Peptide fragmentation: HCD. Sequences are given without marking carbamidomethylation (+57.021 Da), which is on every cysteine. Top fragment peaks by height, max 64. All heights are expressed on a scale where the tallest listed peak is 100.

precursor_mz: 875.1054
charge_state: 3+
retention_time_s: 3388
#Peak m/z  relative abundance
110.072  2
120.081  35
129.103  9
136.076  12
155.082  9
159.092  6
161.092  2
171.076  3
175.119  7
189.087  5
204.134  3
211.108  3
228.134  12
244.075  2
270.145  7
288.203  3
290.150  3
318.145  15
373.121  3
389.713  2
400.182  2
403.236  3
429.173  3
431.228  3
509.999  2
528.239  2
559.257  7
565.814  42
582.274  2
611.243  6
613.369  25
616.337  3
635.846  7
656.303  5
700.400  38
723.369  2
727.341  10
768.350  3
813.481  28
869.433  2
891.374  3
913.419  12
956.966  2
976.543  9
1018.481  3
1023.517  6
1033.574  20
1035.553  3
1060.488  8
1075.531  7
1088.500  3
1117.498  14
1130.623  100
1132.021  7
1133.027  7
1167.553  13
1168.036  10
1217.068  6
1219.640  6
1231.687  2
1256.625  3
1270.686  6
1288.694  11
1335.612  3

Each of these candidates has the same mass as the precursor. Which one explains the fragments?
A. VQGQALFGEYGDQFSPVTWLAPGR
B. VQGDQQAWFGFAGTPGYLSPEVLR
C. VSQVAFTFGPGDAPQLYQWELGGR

Final answer: B, VQGDQQAWFGFAGTPGYLSPEVLR.

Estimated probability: 99%
Marked peaks: [(1130.623, "y10"), (565.814, "y10(2+)"), (700.400, "y6"), (120.081, "Imm-F"), (813.481, "y7"), (613.369, "y5"), (1033.574, "y9"), (318.145, "internal-PGY"), (1117.498, "b10"), (136.076, "Imm-Y"), (228.134, "b2"), (913.419, "b8"), (1288.694, "y12"), (727.341, "b7"), (976.543, "y8"), (155.082, "internal-PG"), (1060.488, "b9"), (635.846, "y12-H2O(2+)"), (175.119, "y1"), (159.092, "Imm-W"), (1270.686, "y12-H2O"), (656.303, "b6"), (429.173, "internal-QGDQ"), (288.203, "y2"), (431.228, "internal-PGYL"), (616.337, "y11(2+)"), (211.108, "b2-NH3"), (1335.612, "b12"), (400.182, "b4"), (528.239, "b5"), (1231.687, "y11"), (869.433, "precursor-NH3(3+)")]